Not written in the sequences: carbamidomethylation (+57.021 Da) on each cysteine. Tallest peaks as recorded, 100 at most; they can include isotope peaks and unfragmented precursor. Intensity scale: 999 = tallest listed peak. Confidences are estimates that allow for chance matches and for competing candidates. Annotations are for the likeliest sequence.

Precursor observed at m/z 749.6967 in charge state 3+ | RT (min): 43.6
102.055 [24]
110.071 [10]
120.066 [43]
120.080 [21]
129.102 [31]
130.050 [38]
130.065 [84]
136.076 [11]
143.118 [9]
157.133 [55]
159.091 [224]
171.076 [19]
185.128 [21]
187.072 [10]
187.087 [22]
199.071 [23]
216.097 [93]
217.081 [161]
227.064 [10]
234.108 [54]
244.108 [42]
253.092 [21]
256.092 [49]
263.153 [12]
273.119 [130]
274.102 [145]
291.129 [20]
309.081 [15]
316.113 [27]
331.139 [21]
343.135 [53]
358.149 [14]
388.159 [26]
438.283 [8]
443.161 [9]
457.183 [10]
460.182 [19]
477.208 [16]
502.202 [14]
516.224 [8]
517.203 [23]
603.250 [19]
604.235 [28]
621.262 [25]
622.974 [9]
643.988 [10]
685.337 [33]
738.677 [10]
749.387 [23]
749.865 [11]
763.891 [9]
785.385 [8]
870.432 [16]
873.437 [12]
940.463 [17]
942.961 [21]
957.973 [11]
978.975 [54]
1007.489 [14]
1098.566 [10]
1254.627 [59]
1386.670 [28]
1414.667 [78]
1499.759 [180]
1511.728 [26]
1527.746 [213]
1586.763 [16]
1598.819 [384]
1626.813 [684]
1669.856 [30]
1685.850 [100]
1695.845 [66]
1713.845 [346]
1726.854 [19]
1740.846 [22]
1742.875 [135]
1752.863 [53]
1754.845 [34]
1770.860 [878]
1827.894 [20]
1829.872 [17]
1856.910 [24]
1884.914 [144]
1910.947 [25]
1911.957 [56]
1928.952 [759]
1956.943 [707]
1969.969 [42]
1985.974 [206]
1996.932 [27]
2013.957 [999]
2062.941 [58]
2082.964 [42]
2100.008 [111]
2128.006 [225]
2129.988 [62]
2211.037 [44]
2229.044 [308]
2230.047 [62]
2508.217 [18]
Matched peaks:
y1+: 120.066
y2+: 234.108
y3+: 291.129
y4+: 477.208
y6+: 621.262
y19+: 2062.941
b2+: 185.128
b4+: 438.283
b6+: 685.337
b9+: 940.463
b12+: 1254.627
b13+: 1414.667
b14+: 1527.746
b15+: 1626.813
b16+: 1713.845
b17+: 1770.860
b18+: 1956.943
b18++: 978.975
b19+: 2013.957
b19++: 1007.489
b20+: 2128.006
y1-H2O+: 102.055
y2-H2O+: 216.097
y2-NH3+: 217.081
y3-H2O+: 273.119
y3-NH3+: 274.102
y4-NH3+: 460.182
y5-H2O+: 516.224
y5-NH3+: 517.203
y6-H2O+: 603.250
y6-NH3+: 604.235
b16-H2O+: 1695.845
b17-H2O+: 1752.863
b19-NH3+: 1996.932
a2+: 157.133
a13+: 1386.670
a14+: 1499.759
a15+: 1598.819
a16+: 1685.850
a17+: 1742.875
a18+: 1928.952
a19+: 1985.974
a20+: 2100.008
internal GW: 244.108
internal SGW: 331.139
internal WGN: 358.149
internal SGWG: 388.159
immonium W: 159.091
What it could be:
1. ALPRSCPSAGTRCLVSGWGNT: almost certain, 99%
Modifications: only the fixed ones; Formula: C93H151N31O30S2; Calculated monoisotopic mass: 2246.0685 Da; Matched intensity: 82%; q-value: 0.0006; Neutral mass: 2246.068 Da

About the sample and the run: The sample is from Mus musculus. Sample details: extract: 80% acetonitrile supernatant, HLB solid phase extraction, reduced and alkylated peptides. Enzyme field: none; sample not digested. Tandem mass spectra were obtained on Q Exactive.